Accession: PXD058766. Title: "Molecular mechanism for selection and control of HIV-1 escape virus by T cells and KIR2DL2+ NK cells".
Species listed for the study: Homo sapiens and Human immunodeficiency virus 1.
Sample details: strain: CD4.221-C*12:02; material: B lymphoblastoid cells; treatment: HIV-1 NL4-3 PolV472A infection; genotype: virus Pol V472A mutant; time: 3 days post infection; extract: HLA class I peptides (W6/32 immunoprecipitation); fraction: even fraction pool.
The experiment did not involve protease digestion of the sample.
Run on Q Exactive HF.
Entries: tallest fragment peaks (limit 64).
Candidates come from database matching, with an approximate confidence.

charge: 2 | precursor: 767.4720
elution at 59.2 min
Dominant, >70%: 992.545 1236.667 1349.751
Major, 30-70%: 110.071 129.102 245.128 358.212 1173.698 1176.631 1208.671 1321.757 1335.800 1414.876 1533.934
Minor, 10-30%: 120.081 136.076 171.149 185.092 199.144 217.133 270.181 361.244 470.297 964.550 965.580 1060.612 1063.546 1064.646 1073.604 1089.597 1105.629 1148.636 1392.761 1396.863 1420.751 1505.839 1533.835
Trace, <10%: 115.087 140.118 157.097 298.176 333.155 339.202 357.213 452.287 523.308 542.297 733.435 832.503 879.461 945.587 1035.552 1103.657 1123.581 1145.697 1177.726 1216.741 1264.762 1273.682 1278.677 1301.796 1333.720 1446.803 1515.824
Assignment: VVASLVSTRFIKLT 0.99
PTMs: none
Theoretical neutral mass: 1532.9290 Da
Share of listed intensity explained: 30%
Cleavages seen: 9 of 13
Protein match: Neogenin (NEO1, Q92859)
Position in protein: 445-458
Protein's organism: Homo sapiens
Neutral mass: 1532.929 Da
Order not fixed by the main ion series: S7-F10
Labelled peaks:
imm(F): 120.081
a2: 171.149
b2: 199.144
b3: 270.181
b4-H2O: 339.202
b4: 357.213
y3: 361.244
b5-H2O: 452.287
b5: 470.297
y8: 965.580
b10: 1060.612
y9: 1064.646
a11: 1145.697
b11: 1173.698
y10: 1177.726
y11: 1264.762
b12: 1301.796
y12: 1335.800
b13-H2O: 1396.863
b13: 1414.876
p: 1533.934